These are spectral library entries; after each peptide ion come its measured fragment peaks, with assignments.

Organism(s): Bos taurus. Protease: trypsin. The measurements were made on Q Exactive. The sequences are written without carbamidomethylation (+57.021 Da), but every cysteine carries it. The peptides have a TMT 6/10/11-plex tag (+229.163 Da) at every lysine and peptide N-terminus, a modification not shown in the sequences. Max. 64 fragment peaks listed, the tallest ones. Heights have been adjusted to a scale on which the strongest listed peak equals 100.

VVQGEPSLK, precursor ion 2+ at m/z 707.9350
```text
101.071 | 4 = Imm-Q
110.071 | 17
120.080 | 16
133.043 | 5
133.060 | 5
136.075 | 5
156.077 | 4
167.092 | 3
173.149 | 5
175.119 | 8
175.156 | 8
183.113 | 4
184.096 | 5
186.153 | 3
188.159 | 9
229.118 | 3
230.170 | 100 = whole tag
248.180 | 12
294.145 | 3
301.243 | 19 = a1
303.222 | 6
329.238 | 31 = b1
331.217 | 15
340.150 | 5
343.254 | 4
344.214 | 4
358.230 | 5
376.275 | 33 = y1
400.314 | 4 = a2
428.306 | 16 = b2
472.272 | 5
473.256 | 9
473.327 | 4
489.360 | 5 = y2
505.317 | 12
517.319 | 3
556.364 | 9 = b3
585.348 | 4
604.388 | 3
613.386 | 5 = b4
633.287 | 4
652.386 | 7
658.378 | 8
673.443 | 35 = y4
690.368 | 7
698.936 | 4 = prec-H2O 2+
699.428 | 5 = prec-NH3 2+
700.415 | 4
714.430 | 7 = a5
742.428 | 19 = b5
748.315 | 9
813.462 | 4
832.497 | 4
859.508 | 10 = y6
876.371 | 6
895.472 | 3
970.537 | 3 = y7-NH3
987.570 | 7 = y7
1039.595 | 3 = b8
1086.635 | 11 = y8
1185.699 | 3
1256.737 | 7
1257.738 | 10
1258.744 | 20
```
Est. probability: 0.99

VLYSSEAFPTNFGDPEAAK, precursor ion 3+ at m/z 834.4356
```text
102.055 | 12 = Imm-E
110.071 | 9
120.081 | 74 = Imm-F
136.076 | 16 = Imm-Y
171.077 | 6
171.113 | 11 = int PT-CO
181.097 | 10 = int PT-H2O
199.071 | 5
199.108 | 24 = int PT
227.103 | 19 = int PE
230.170 | 44 = whole tag
234.124 | 9 = int NF-CO
244.085 | 17
248.181 | 12
262.119 | 7 = int NF
272.080 | 20
295.140 | 13 = int PTN-H2O
298.140 | 6 = int PEA
301.244 | 7 = a1
313.151 | 16 = int PTN
320.123 | 4 = int FGD
329.239 | 18 = b1
357.169 | 11
372.726 | 21 = y5 2+
376.276 | 44 = y1
385.164 | 19
432.224 | 5
442.323 | 23 = b2
445.745 | 4
447.313 | 31 = y2
460.219 | 9 = int FPTN
473.329 | 5
484.233 | 4
489.358 | 5
518.350 | 38 = y3
546.345 | 8
599.257 | 8
605.386 | 17 = b3
615.244 | 6
632.266 | 12 = int PTNFGD
647.393 | 15 = y4
674.405 | 4 = b4-H2O
688.357 | 5 = y11 2+
692.418 | 14 = b4
728.301 | 5
744.445 | 100 = y5
761.440 | 8 = b5-H2O
779.454 | 12 = b5
787.452 | 8
859.473 | 7 = y6
880.498 | 10 = a6
890.485 | 6 = b6-H2O
908.493 | 41 = b6
916.495 | 22 = y7
941.600 | 14
951.537 | 5 = a7
979.530 | 62 = b7
1063.564 | 8 = y8
1070.634 | 4
1098.604 | 11 = a8
1126.599 | 40 = b8
1177.610 | 4 = y9
1185.670 | 5
1375.710 | 6 = y11
```
Est. probability: 0.99

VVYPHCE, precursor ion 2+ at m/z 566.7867
```text
110.071 | 47 = Imm-H
116.016 | 2
133.043 | 20 = Imm-C(cam)
136.076 | 36 = Imm-Y
155.093 | 2
166.061 | 4
173.150 | 3
175.119 | 5
175.156 | 2
188.159 | 4
199.072 | 2
207.124 | 10 = int PH-CO
230.170 | 49 = whole tag
235.118 | 20 = int PH
246.043 | 3
248.181 | 12
262.085 | 3
267.133 | 2
273.053 | 5
280.639 | 4
289.644 | 4
290.081 | 12 = y2-H2O
291.061 | 4
298.097 | 3 = int HC
301.244 | 13 = a1
308.091 | 23 = y2
329.239 | 25 = b1
344.715 | 2
352.253 | 3
359.213 | 3
376.276 | 7
391.249 | 4
399.247 | 12
400.273 | 3
400.315 | 3 = a2
413.245 | 13 = b5 2+
421.759 | 4
428.307 | 54 = b2
445.150 | 8 = y3
460.260 | 3
473.332 | 5
479.263 | 4
493.259 | 3 = b6 2+
502.265 | 5
514.282 | 3
535.339 | 3
535.837 | 5
542.203 | 7 = y4
563.375 | 9 = a3
578.280 | 5
590.365 | 4
591.370 | 100 = b3
688.424 | 6 = b4
691.368 | 4
795.375 | 3
796.372 | 3
797.354 | 4
797.505 | 5
798.491 | 2
802.485 | 3
825.482 | 7 = b5
973.612 | 4
974.568 | 3
975.513 | 6
```
Est. probability: 0.99